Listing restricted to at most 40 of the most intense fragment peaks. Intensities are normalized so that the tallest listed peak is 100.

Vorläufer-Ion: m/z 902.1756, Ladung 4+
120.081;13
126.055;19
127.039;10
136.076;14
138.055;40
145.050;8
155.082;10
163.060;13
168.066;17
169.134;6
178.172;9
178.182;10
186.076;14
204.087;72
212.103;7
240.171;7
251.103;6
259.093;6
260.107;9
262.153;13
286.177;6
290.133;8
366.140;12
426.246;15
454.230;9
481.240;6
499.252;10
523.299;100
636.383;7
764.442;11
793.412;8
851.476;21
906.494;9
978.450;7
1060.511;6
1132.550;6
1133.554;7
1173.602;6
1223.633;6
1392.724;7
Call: no confident match
Precursor neutral mass: 3604.673 Da

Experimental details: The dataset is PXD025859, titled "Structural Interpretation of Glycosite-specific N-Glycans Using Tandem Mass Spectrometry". Experimental condition: organism: Mus musculus; material: brain; treatment: hexosaminidase. Enzymatic digestion was performed using trypsin. Measured on Orbitrap Fusion Lumos (HCD).